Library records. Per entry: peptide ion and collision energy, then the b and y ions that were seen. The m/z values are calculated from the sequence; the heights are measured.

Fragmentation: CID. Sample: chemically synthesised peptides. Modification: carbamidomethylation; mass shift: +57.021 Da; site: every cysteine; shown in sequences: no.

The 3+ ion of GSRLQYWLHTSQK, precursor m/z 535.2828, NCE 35
  181.605 : 10 (y3^2)
  207.627 : 20 (b4^2)
  271.656 : 50 (b5^2)
  275.171 : 30 (y2)
  300.659 : 250 (y5^2)
  301.162 : 110 (b3)
  353.188 : 40 (b6^2)
  357.201 : 120 (y6^2)
  362.203 : 140 (y3)
  414.246 : 40 (b4)
  446.227 : 200 (b7^2)
  450.240 : 110 (y7^2)
  463.251 : 519 (y4)
  502.769 : 300 (b8^2)
  542.305 : 240 (b5)
  571.299 : 410 (b9^2)
  595.801 : 10 (y9^2)
  600.310 : 999 (y5)
  621.823 : 260 (b10^2)
  652.343 : 50 (y10^2)
  665.339 : 160 (b11^2)
  705.368 : 480 (b6)
  713.394 : 539 (y6)
  729.368 : 609 (b12^2)
  730.394 : 200 (y11^2)
  773.910 : 20 (y12^2)
  891.447 : 310 (b7)
  899.473 : 110 (y7)
  1004.531 : 380 (b8)
  1062.537 : 20 (y8)
  1141.590 : 10 (b9)

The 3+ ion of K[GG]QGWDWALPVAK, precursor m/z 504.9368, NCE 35
  159.113 : 30 (y3^2)
  207.639 : 20 (y4^2)
  218.150 : 10 (y2)
  264.181 : 50 (y5^2)
  299.700 : 40 (y6^2)
  307.656 : 20 (b4^2)
  317.218 : 10 (y3)
  365.169 : 120 (b5^2)
  371.204 : 60 (b2)
  392.739 : 340 (y7^2)
  414.271 : 559 (y4)
  428.225 : 20 (b3)
  450.253 : 140 (y8^2)
  458.209 : 949 (b6^2)
  493.728 : 999 (b7^2)
  527.355 : 709 (y5)
  543.293 : 20 (y9^2)
  550.270 : 330 (b8^2)
  571.803 : 70 (y10^2)
  598.392 : 969 (y6)
  614.305 : 80 (b4)
  635.833 : 30 (y11^2)
  648.330 : 30 (b10^2)
  683.849 : 30 (b11^2)
  729.331 : 250 (b5)
  784.472 : 80 (y7)
  899.499 : 10 (y8)
  915.411 : 30 (b6)
  986.448 : 30 (b7)

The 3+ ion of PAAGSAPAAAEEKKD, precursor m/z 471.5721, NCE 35
  169.097 : 100 (b2)
  240.134 : 50 (b3)
  262.140 : 30 (y2)
  297.156 : 20 (b4)
  360.182 : 70 (y6^2)
  384.188 : 10 (b5)
  390.235 : 50 (y3)
  395.701 : 40 (y7^2)
  455.225 : 70 (b6)
  479.746 : 60 (y9^2)
  515.264 : 70 (y10^2)
  519.277 : 30 (y4)
  552.278 : 40 (b7)
  558.780 : 60 (y11^2)
  587.291 : 340 (y12^2)
  622.810 : 889 (y13^2)
  623.315 : 999 (b8)
  640.336 : 60 (b14^2)
  648.320 : 70 (y5)
  658.328 : 589 (y14^2)
  694.352 : 40 (b9)
  719.357 : 70 (y6)
  765.389 : 20 (b10)
  790.394 : 40 (y7)
  861.431 : 10 (y8)
  958.484 : 60 (y9)
  1023.474 : 10 (b12)

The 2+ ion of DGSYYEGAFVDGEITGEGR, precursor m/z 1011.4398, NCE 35
  361.183 : 40 (y3)
  418.204 : 130 (y4)
  423.151 : 40 (b4)
  516.751 : 20 (y10^2)
  519.252 : 360 (y5)
  586.214 : 70 (b5)
  632.336 : 260 (y6)
  715.257 : 150 (b6)
  718.836 : 20 (y14^2)
  761.379 : 50 (y7)
  772.278 : 40 (b7)
  800.368 : 210 (y15^2)
  818.400 : 509 (y8)
  843.316 : 240 (b8)
  881.900 : 110 (y16^2)
  925.416 : 50 (y17^2)
  933.427 : 999 (y9)
  953.926 : 30 (y18^2)
  990.384 : 380 (b9)
  1032.496 : 779 (y10)
  1089.452 : 340 (b10)
  1179.564 : 999 (y11)
  1204.479 : 200 (b11)
  1250.601 : 200 (y12)
  1261.501 : 60 (b12)
  1307.623 : 679 (y13)
  1390.543 : 170 (b13)
  1436.665 : 420 (y14)
  1503.627 : 240 (b14)
  1599.729 : 180 (y15)
  1604.675 : 150 (b15)
  1661.697 : 30 (b16)
  1762.792 : 10 (y16)
  1790.739 : 130 (b17)
  1847.761 : 30 (b18)

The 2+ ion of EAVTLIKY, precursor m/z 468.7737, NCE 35
  182.081 : 630 (y1)
  201.087 : 65 (b2)
  268.676 : 33 (y4^2)
  300.155 : 33 (b3)
  310.176 : 999 (y2)
  319.200 : 22 (y5^2)
  368.734 : 98 (y6^2)
  378.237 : 261 (b7^2)
  401.203 : 22 (b4)
  404.252 : 22 (y7^2)
  423.260 : 521 (y3)
  514.287 : 54 (b5)
  536.344 : 239 (y4)
  627.371 : 174 (b6)
  637.392 : 293 (y5)
  736.460 : 119 (y6)
  755.466 : 597 (b7)

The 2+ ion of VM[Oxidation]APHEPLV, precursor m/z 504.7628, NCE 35
  231.170 : 40 (y2)
  247.111 : 180 (b2)
  318.148 : 100 (b3)
  328.223 : 210 (y3)
  341.155 : 10 (b6^2)
  389.681 : 70 (b7^2)
  446.223 : 999 (b8^2)
  455.229 : 120 (y8^2)
  457.266 : 40 (y4)
  552.260 : 60 (b5)
  594.325 : 50 (y5)
  681.302 : 300 (b6)
  691.377 : 190 (y6)
  762.414 : 639 (y7)
  778.355 : 20 (b7)
  891.439 : 220 (b8)
  909.450 : 30 (y8)

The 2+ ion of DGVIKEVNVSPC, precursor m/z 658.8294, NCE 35
  272.124 : 20 (b3)
  276.101 : 470 (y2)
  363.133 : 639 (y3)
  371.211 : 10 (b7^2)
  385.208 : 30 (b4)
  462.202 : 40 (y4)
  513.303 : 40 (b5)
  521.282 : 10 (b10^2)
  523.271 : 40 (y9^2)
  569.809 : 60 (b11^2)
  572.805 : 40 (y10^2)
  576.245 : 150 (y5)
  601.316 : 290 (y11^2)
  642.346 : 979 (b6)
  675.313 : 10 (y6)
  741.414 : 140 (b7)
  804.356 : 30 (y7)
  855.457 : 60 (b8)
  932.451 : 40 (y8)
  954.525 : 999 (b9)
  1041.557 : 669 (b10)
  1045.535 : 190 (y9)
  1201.625 : 70 (y11)

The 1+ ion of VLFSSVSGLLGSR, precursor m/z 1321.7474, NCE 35
  432.257 : 290 (y4)
  447.260 : 110 (b4)
  534.292 : 140 (b5)
  545.341 : 240 (y5)
  602.362 : 779 (y6)
  633.361 : 180 (b6)
  689.394 : 649 (y7)
  720.393 : 110 (b7)
  777.414 : 240 (b8)
  788.462 : 839 (y8)
  875.495 : 919 (y9)
  890.498 : 470 (b9)
  962.527 : 909 (y10)
  1003.582 : 220 (b10)
  1060.604 : 110 (b11)
  1109.595 : 999 (y11)
  1147.636 : 80 (b12)
  1222.679 : 250 (y12)

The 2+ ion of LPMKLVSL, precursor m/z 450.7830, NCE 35
  211.144 : 40 (b2)
  219.134 : 90 (y2)
  345.715 : 20 (y6^2)
  385.236 : 40 (b7^2)
  394.241 : 999 (y7^2)
  559.381 : 40 (y5)
  583.364 : 10 (b5)
  682.432 : 130 (b6)
  690.422 : 170 (y6)
  769.464 : 50 (b7)
  787.475 : 110 (y7)

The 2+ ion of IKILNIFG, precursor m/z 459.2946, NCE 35
  223.108 : 460 (y2)
  242.186 : 190 (b2)
  336.192 : 190 (y3)
  348.244 : 40 (b6^2)
  355.270 : 130 (b3)
  421.779 : 529 (b7^2)
  450.235 : 999 (y4)
  468.354 : 609 (b4)
  563.319 : 60 (y5)
  582.397 : 170 (b5)
  676.403 : 310 (y6)
  695.481 : 589 (b6)
  804.498 : 40 (y7)
  842.550 : 40 (b7)

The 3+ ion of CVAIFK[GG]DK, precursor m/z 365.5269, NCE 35
  131.574 : 40 (y2^2)
  147.113 : 120 (y1)
  252.642 : 120 (y3^2)
  260.106 : 210 (b2)
  262.140 : 999 (y2)
  326.177 : 450 (y4^2)
  331.143 : 340 (b3)
  382.719 : 70 (y5^2)
  417.221 : 370 (b6^2)
  418.237 : 460 (y6^2)
  444.228 : 799 (b4)
  467.771 : 40 (y7^2)
  474.734 : 110 (b7^2)
  504.278 : 849 (y3)
  591.296 : 160 (b5)
  651.346 : 300 (y4)